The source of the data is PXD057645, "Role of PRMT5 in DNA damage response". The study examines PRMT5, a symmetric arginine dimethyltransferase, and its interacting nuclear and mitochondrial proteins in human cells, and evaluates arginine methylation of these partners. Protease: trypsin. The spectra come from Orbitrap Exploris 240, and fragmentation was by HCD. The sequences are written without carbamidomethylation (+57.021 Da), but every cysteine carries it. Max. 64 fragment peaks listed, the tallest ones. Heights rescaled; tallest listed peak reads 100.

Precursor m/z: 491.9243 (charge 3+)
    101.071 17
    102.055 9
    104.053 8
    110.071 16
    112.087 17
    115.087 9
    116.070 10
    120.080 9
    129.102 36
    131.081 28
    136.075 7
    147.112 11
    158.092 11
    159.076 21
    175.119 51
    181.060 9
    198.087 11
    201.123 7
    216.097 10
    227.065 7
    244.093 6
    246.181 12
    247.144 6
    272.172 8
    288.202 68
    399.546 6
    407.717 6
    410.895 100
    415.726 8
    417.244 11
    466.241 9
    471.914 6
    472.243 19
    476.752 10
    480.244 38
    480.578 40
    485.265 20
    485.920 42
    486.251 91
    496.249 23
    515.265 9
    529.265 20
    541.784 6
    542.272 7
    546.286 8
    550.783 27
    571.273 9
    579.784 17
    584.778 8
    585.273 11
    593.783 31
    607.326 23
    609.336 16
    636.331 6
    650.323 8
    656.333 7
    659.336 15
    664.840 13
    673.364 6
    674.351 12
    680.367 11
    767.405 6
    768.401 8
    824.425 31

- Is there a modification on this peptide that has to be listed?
  No, there is none to report.

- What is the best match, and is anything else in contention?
  QDLMRRQEELR (99%)

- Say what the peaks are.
  410.90 y9(3+)
486.25 parent-NH3(3+)
288.20 y2
175.12 y1
485.92 parent-H2O(3+)
593.78 b9(2+)
550.78 y8-NH3(2+)
607.33 y9-NH3(2+)
529.27 b8(2+)
485.27 y7-NH3(2+)
101.07 a1
112.09 imm(R-NH3)
664.84 y10-NH3(2+)
674.35 y5
417.24 y3
158.09 y1-NH3
585.27 b9-NH3(2+)
216.10 a2
102.06 imm(E)
104.05 imm(M)
650.32 b10(2+)
584.78 b9-H2O(2+)
546.29 y4
415.73 y6(2+)
227.07 b2-NH3
656.33 y5-H2O
244.09 b2